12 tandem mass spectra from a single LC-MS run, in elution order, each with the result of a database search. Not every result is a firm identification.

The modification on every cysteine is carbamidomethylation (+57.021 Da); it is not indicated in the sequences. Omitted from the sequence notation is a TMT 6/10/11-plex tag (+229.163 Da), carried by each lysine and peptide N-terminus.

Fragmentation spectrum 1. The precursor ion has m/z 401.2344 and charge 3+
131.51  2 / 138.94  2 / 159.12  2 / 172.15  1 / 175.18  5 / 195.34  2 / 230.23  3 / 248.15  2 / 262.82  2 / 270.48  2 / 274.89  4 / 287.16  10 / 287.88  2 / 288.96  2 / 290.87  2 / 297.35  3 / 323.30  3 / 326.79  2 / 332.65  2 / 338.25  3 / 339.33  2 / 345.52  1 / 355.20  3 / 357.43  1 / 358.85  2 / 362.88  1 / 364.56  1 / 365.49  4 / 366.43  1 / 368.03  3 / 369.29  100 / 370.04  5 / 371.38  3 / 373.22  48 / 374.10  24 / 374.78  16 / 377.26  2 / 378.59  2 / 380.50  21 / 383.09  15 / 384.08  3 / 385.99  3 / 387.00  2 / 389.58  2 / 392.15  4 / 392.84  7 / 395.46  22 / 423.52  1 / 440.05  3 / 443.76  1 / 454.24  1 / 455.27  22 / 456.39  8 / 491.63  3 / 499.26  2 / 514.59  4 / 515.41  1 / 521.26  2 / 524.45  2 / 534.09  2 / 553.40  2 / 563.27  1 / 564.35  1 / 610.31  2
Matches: not identified
Observed mass: 1200.681 Da

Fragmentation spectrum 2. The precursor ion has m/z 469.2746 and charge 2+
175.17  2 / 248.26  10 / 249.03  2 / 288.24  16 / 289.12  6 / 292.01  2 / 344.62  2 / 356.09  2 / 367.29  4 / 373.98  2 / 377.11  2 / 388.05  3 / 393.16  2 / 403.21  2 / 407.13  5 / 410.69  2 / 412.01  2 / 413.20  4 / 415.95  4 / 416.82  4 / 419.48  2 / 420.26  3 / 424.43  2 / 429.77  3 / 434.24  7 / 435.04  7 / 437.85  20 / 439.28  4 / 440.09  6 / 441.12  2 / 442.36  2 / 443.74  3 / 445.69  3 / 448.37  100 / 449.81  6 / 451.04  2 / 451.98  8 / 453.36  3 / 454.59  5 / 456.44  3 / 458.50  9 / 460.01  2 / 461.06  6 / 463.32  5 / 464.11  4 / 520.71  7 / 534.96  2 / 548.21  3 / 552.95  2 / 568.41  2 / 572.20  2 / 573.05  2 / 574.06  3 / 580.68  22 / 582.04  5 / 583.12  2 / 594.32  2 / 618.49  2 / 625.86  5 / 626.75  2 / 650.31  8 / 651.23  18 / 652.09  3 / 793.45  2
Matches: no peptide assigned
Observed mass: 936.535 Da

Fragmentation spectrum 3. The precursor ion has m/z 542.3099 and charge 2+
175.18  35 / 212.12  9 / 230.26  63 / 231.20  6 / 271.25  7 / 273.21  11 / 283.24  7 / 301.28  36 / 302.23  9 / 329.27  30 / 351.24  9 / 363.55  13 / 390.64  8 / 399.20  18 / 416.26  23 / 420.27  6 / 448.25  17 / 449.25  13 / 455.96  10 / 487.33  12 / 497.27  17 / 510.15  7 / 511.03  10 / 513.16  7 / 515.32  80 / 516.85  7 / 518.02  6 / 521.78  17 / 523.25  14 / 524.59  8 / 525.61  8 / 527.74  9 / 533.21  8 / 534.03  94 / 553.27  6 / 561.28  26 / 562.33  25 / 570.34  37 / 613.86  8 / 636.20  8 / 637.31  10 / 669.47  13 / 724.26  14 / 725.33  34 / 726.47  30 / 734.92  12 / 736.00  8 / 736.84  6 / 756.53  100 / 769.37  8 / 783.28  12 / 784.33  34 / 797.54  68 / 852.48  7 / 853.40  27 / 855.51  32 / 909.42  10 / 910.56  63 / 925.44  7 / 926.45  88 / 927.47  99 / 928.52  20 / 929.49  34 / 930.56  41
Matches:
1. AFIYQGR [0.85]
Observed mass: 1082.605 Da | Order not shown by the fragments: Y4-Q5
Fragment assignments:
175.18 → y1
523.25 → y4
636.20 → y5
783.28 → y6
301.28 → b1
448.25 → b2
561.28 → b3
852.48 → b5
909.42 → b6
273.21 → a1
420.27 → a2

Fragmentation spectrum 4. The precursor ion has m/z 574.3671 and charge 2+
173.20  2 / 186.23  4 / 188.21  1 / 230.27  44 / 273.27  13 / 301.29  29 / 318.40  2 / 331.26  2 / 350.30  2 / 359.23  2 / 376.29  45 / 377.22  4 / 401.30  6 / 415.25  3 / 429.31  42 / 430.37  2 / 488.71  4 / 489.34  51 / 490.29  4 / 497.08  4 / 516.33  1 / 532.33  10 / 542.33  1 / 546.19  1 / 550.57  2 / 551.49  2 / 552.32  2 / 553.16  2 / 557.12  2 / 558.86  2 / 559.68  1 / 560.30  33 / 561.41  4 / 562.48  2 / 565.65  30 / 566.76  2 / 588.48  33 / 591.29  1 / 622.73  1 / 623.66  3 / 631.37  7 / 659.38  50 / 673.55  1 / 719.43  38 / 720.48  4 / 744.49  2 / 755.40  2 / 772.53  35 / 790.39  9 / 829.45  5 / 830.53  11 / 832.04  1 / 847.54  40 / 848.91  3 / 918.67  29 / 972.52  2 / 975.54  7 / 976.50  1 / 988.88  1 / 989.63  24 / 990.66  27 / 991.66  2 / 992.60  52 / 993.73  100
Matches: not identified
Observed mass: 1146.720 Da

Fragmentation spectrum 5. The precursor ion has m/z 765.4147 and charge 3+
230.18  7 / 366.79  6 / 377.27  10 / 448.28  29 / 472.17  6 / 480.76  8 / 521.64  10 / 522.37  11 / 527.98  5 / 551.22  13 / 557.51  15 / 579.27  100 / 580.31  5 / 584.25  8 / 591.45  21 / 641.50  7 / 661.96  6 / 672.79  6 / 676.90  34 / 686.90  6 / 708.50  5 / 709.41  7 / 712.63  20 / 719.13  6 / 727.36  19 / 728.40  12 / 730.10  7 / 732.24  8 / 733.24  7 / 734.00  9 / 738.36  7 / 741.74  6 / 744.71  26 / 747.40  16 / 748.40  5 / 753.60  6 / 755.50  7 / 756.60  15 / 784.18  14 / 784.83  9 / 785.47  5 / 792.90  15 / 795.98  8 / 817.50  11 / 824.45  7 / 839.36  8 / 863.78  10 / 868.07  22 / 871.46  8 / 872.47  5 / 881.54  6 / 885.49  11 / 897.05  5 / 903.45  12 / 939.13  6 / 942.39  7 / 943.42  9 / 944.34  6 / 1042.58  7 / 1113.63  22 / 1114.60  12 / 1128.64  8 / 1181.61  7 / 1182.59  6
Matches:
1. EVVEQEVAPAAASGPGADVLR [0.90]
Observed mass: 2293.222 Da | Order not shown by the fragments: E1-E6, P9-A10, S13-G14, P15-A17, D18-R21
Fragment assignments:
727.36 → y7
871.46 → y9
942.39 → y10
1181.61 → y13
591.45 → y13²⁺
943.42 → b6
1042.58 → b7
1113.63 → b8
641.50 → b10²⁺
712.63 → b12²⁺
784.83 → b14²⁺
897.05 → b17²⁺
709.41 → y7-H2O
557.51 → b3 or b8²⁺
872.47 → y9 M+1
944.34 → b6 M+1
1114.60 → b8 M+1
1182.59 → y13 M+1

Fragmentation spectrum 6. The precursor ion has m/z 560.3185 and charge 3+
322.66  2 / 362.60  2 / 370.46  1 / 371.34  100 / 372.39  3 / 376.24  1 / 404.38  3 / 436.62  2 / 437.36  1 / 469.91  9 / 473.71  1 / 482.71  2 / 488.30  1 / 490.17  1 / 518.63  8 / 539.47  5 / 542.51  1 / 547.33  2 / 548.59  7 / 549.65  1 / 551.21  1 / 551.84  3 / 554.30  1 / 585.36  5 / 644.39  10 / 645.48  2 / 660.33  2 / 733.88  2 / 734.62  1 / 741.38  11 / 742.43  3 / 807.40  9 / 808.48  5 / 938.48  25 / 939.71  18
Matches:
1. LGPYFMPPGNK [0.99]
Observed mass: 1677.934 Da | Order not shown by the fragments: L1-F5, G9-K11
Fragment assignments:
547.33 → y3
644.39 → y4
322.66 → y4²⁺
741.38 → y5
371.34 → y5²⁺
436.62 → y6²⁺
807.40 → b5
404.38 → b5²⁺
938.48 → b6
469.91 → b6²⁺
645.48 → y4 M+1
742.43 → y5 M+1
808.48 → b5 M+1

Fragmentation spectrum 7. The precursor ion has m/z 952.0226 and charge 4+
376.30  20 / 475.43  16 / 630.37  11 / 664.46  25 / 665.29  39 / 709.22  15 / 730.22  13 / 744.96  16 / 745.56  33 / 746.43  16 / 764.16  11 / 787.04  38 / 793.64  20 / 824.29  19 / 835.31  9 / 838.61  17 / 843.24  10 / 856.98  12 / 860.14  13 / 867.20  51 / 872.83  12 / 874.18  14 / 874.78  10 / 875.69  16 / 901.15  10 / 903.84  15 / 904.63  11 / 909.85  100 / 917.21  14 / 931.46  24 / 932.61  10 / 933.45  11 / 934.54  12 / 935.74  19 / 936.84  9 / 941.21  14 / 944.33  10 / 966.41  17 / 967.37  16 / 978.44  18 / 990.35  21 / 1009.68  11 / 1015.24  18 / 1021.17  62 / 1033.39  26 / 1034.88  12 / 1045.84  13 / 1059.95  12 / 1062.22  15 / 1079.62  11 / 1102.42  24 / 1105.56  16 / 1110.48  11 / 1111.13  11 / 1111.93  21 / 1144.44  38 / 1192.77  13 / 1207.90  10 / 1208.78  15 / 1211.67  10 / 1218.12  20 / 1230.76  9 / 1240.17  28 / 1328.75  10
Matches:
1. GDLDDEPKPPPVLTGTEHLQQIQESFVK [0.99]
Observed mass: 3804.061 Da | Order not shown by the fragments: G1-D4, E6-K8, P9-V12, L13-E17, H18-Q20, E24-F26
Fragment assignments:
376.30 → y1
475.43 → y2
838.61 → y5
966.41 → y6
1079.62 → y7
1207.90 → y8
793.64 → y11²⁺
1021.17 → y23³⁺
630.37 → b4
745.56 → b5
1328.75 → b8
665.29 → b8²⁺
860.14 → b12²⁺
867.20 → b20³⁺
909.85 → b21³⁺
746.43 → b5 M+1

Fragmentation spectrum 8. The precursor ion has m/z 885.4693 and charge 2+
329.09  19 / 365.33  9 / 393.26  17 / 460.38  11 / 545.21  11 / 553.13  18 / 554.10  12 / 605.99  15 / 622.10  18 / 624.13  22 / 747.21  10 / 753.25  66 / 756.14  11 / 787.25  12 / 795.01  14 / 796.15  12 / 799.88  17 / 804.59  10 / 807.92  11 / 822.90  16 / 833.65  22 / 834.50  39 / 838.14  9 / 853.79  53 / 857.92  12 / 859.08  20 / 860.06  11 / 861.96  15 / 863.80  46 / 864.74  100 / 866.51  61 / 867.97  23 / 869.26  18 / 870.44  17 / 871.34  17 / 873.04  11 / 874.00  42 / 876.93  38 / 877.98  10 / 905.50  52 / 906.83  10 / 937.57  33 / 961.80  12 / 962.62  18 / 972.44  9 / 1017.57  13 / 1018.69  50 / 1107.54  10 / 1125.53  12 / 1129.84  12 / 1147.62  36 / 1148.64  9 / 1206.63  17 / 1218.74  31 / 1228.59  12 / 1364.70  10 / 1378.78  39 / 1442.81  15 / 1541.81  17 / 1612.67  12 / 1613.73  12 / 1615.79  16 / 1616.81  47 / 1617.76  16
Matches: none found
Observed mass: 1768.924 Da

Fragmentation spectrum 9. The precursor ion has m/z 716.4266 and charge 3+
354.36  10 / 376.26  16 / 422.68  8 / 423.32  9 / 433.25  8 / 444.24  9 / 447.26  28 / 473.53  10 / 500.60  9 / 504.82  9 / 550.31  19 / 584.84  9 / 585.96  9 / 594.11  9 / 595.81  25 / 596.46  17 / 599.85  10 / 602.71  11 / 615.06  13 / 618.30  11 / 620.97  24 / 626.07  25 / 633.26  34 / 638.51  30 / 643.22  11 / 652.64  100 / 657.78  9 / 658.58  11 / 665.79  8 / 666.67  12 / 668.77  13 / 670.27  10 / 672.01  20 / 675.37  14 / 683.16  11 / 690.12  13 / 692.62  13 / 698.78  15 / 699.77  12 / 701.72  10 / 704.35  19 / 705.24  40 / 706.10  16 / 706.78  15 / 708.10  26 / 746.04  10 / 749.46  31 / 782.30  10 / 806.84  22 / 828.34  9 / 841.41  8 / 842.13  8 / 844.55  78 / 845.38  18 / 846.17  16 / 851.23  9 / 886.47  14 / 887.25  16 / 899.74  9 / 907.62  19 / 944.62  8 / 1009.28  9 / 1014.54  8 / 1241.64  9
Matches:
1. NLHLVTPWLPELEK [0.85]
Observed mass: 2146.258 Da | Order not shown by the fragments: N1-L4, V5-T6, P7-W8, P10-E11, L12-E13
Fragment assignments:
376.26 → y1
618.30 → y3
844.55 → y5
620.97 → y8²⁺
354.36 → b4²⁺
907.62 → b6
595.81 → b8²⁺
652.64 → b9²⁺
886.47 → b13²⁺
845.38 → y5 M+1

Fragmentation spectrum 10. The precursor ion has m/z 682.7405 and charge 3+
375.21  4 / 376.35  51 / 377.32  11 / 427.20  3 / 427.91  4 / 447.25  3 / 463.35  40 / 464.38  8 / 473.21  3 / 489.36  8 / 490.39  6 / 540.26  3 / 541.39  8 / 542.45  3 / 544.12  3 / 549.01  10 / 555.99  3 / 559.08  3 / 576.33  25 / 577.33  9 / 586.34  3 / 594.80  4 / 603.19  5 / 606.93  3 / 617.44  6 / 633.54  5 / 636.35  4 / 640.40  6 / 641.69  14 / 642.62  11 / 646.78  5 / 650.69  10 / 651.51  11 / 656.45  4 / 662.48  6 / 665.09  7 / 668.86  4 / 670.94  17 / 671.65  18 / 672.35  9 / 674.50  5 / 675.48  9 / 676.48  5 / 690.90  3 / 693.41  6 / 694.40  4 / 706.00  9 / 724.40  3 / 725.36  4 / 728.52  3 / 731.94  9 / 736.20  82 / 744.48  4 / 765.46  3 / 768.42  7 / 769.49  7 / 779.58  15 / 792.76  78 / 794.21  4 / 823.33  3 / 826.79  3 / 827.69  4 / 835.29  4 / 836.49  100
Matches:
1. IVVVGASDCGLAVLSK [0.85]
Observed mass: 2045.200 Da | Order not shown by the fragments: I1-V3, V4-A12
Fragment assignments:
376.35 → y1
463.35 → y2
576.33 → y3
675.48 → y4
541.39 → b3
736.20 → b13²⁺
792.76 → b14²⁺
728.52 → y5-H2O
377.32 → y1 M+1
464.38 → y2 M+1
542.45 → b3 M+1
577.33 → y3 M+1

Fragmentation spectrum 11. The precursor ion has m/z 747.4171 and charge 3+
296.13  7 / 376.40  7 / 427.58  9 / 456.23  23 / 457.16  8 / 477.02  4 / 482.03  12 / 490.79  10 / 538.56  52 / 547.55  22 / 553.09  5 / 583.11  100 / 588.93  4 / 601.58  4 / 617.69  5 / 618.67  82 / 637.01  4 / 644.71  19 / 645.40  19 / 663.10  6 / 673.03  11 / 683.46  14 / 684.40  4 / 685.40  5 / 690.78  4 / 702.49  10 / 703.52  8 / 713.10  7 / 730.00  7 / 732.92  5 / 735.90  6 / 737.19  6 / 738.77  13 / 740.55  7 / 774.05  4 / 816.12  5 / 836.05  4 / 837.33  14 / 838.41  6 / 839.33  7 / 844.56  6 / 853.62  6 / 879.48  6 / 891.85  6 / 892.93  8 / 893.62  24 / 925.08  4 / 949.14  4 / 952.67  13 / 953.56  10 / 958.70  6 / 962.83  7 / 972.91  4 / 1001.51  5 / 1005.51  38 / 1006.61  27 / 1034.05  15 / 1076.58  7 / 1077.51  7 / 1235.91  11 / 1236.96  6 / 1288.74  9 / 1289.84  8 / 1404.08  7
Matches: no confident match
Observed mass: 2239.229 Da

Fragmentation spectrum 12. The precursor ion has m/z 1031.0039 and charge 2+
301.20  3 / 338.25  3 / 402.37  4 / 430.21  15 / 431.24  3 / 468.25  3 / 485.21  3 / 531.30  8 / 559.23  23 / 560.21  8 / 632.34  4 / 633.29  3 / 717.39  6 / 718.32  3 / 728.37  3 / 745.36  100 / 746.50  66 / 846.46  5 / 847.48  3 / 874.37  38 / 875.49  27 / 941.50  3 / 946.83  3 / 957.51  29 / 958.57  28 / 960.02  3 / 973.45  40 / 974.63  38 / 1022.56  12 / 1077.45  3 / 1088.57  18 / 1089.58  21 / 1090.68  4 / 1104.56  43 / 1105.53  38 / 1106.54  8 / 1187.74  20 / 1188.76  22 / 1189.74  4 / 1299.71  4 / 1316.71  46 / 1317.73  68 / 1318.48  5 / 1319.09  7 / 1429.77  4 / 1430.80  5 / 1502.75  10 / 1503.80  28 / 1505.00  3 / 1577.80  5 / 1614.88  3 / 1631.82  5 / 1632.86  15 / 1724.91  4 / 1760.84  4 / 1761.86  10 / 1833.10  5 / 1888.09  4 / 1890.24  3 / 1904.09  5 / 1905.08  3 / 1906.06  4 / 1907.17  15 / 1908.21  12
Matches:
1. AEEWEVMPDLFFYR [0.99]
Observed mass: 2059.993 Da | Order not shown by the fragments: P8-L10, Y13-R14
Fragment assignments:
338.25 → y2
485.21 → y3
632.34 → y4
957.51 → y7
1088.57 → y8
1187.74 → y9
1316.71 → y10
1502.75 → y11
1631.82 → y12
1760.84 → y13
301.20 → b1
430.21 → b2
559.23 → b3
874.37 → b5
973.45 → b6
1104.56 → b7
1429.77 → b10
468.25 → y3-NH3
1299.71 → y10-NH3
1614.88 → y12-NH3
402.37 → a2
531.30 → a3
717.39 → a4
846.46 → a5
745.36 → y5 or b4
431.24 → b2 M+1
560.21 → b3 M+1
875.49 → b5 M+1
1105.53 → b7 M+1

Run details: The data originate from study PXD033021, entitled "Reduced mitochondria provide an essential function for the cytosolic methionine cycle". Sample: Paratrimastix pyriformis. Sample conditions: material: cells; tmt channels: differential centrifugation subcellular fractions (LOPIT). Proteins were cut into peptides with trypsin. Instrument: Orbitrap Fusion; fragmentation: CID. Fragment m/z values are accurate only to about 0.5.